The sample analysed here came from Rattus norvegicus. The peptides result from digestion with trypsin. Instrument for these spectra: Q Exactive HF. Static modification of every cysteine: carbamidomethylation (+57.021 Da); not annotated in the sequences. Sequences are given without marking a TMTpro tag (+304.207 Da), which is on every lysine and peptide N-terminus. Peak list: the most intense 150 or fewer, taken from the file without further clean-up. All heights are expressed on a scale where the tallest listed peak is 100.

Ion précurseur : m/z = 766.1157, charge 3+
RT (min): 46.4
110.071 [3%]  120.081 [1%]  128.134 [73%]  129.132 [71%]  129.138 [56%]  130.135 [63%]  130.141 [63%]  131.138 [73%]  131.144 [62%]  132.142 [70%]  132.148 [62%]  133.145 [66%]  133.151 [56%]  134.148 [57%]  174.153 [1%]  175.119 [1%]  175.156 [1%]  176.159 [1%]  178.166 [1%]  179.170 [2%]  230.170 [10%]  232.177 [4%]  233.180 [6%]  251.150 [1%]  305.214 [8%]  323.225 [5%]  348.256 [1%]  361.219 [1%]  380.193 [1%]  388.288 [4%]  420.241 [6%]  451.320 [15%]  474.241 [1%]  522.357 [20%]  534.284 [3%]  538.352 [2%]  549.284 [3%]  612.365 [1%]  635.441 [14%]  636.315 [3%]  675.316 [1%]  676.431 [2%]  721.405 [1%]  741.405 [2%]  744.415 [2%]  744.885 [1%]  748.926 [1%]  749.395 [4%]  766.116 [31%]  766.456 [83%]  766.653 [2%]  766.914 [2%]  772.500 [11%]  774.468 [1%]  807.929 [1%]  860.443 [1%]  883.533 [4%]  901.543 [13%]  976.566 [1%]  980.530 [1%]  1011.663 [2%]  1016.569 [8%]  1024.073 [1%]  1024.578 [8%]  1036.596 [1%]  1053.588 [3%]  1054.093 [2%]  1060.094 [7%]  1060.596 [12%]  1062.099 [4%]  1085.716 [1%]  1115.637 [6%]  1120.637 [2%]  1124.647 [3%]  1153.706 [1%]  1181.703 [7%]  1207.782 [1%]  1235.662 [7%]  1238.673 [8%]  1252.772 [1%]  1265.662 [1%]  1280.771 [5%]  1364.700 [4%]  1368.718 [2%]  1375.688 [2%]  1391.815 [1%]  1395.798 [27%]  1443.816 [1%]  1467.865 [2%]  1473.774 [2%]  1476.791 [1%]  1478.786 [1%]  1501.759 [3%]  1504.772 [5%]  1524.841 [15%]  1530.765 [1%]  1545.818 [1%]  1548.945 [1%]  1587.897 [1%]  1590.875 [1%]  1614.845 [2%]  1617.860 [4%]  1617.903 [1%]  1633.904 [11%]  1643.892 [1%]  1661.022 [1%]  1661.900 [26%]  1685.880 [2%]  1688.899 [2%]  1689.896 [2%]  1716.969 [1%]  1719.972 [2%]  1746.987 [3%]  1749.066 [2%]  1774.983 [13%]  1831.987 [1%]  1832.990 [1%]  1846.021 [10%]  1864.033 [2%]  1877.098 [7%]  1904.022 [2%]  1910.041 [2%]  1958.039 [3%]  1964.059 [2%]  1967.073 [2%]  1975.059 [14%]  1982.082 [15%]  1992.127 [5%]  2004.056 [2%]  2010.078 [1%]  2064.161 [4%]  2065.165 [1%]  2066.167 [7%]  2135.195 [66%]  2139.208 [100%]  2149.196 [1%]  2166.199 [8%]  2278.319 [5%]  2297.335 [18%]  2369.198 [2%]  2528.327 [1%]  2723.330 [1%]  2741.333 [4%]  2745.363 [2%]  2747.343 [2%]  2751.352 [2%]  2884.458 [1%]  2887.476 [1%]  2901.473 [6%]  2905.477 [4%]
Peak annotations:
451.320 y1 +K
522.357 y2 +A
635.441 y3 +L
772.500 y4 +H
901.543 y5 +E
1016.569 y6 +D
1115.637 y7 +V
774.468 y8^2 +K
1661.022 y9 +L
1877.098 y11 +ES
420.241 b1 +D
549.284 b2 +E
636.315 b3 +S
749.395 b4 +L
1181.703 b5 +K
1280.771 b6 +V
1395.798 b7 +D
1524.841 b8 +E
1661.900 b9 +H
1774.983 b10 +L
1846.021 b11 +A
883.533 y5-H2O
1643.892 b9-H2O
721.405 a4
1153.706 a5
1252.772 a6
1633.904 a9
1746.987 a10
766.116 prec^3
380.193 int. EHL
110.071 Imm-H
305.214 tag ion
128.134 tag reporter
129.132 tag reporter
129.138 tag reporter
130.135 tag reporter
130.141 tag reporter
131.138 tag reporter
131.144 tag reporter
132.142 tag reporter
132.148 tag reporter
133.145 tag reporter
133.151 tag reporter
134.148 tag reporter
766.456 prec^3 M+1
Possible identities:
#1 DESLKVDEHLAK (99%)
Mods: only the fixed ones | Molecular formula: C83[13C]21H173N19[15N]6O31 | Precursor error: -0.1 ppm | Protein match: Annexin A3 (Anxa3, P14669) | Location: 166-177 | Protein's organism: Rattus norvegicus | Measured neutral mass: 2295.325 Da | Order not shown by the fragments: none